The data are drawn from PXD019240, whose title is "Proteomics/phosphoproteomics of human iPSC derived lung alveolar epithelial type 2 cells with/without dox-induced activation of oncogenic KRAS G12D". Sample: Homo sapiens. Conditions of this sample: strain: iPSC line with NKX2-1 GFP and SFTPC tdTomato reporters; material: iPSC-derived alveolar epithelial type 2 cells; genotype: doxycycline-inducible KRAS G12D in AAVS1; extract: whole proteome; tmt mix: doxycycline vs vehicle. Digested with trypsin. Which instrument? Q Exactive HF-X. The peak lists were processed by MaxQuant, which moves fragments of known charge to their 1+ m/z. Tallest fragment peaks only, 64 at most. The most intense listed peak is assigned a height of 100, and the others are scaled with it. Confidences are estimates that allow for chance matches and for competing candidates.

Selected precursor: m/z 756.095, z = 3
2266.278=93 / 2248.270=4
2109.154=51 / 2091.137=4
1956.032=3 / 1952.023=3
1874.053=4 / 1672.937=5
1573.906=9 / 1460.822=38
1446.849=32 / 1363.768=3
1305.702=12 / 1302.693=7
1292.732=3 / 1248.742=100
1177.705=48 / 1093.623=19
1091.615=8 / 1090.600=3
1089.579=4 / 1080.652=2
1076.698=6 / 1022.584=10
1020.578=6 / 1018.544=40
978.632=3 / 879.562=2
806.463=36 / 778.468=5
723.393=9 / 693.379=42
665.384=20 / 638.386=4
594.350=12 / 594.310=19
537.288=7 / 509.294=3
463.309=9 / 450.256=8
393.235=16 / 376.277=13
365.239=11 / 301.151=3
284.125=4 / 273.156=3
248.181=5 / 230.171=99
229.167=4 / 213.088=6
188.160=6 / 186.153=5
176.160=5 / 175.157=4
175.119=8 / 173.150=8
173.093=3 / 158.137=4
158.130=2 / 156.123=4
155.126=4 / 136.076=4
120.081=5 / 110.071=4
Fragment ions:
376.277 y1
463.309 y2
594.350 y3
723.393 y4
1080.652 y5
1177.705 y6
1248.742 y7
1363.768 y8
1460.822 y9
1573.906 y10
1874.053 y14
393.235 b1
450.256 b2
537.288 b3
594.310 b4
693.379 b5
806.463 b6
1018.544 b8
1089.579 b9
1672.937 b12
365.239 a1
509.294 a3
665.384 a5
778.468 a6
2266.278 parent
213.088 PD internal
284.125 PDA internal
301.151 GSGV internal
136.076 Y immonium
230.171 whole tag
Interpretation: [+229.1629]-YGSGVLPDAPK[+229.1629]EMSK[+229.1629]
ID confidence: confident
Modifications: a TMT 6/10/11-plex tag on the N-terminus, a TMT 6/10/11-plex tag on K11 and a TMT 6/10/11-plex tag on K15
Molecular formula: C93[13C]12H171N20[15N]3O29S
Theoretical neutral mass: 2265.2647 Da
Intensity explained: 73%
Organism: Homo sapiens